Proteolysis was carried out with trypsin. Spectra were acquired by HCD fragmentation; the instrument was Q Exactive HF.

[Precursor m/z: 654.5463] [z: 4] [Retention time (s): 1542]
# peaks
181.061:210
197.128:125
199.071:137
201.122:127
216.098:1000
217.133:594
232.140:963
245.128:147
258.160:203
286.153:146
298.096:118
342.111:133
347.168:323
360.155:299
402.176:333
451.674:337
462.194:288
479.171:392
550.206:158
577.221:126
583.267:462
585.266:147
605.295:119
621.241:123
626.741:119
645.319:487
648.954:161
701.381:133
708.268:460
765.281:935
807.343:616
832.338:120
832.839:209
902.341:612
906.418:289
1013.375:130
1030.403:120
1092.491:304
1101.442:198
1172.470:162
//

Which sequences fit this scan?
VPFDAATLHTSTAMAAQHGMDDDGR (0.99)

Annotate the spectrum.
232.140 is y2 | 765.281 is y7 | 902.341 is y8 | 217.133 is int. PF-CO | 708.268 is y6 | 451.674 is y8²⁺ | 347.168 is y3 | 360.155 is int. PFD | 462.194 is y4 | 832.839 is y16²⁺ isotope | 1101.442 is y10 | 1172.470 is y11 | 245.128 is int. PF | 1013.375 is y9-NH3 | 577.221 is y5 | 197.128 is b2 | 832.338 is y16²⁺ | 1030.403 is y9

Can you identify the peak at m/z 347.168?
The ion at m/z 347.168 is y3, corresponding to the last 3 residues (DGR), charge 1+.

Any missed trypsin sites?
It has none.

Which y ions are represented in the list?
y2, y3, y4, y5, y6, y7, y8, y9, y10, y11 and y16.

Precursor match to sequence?
m/z calculated: 654.5458. Resulting error: +0.8 ppm.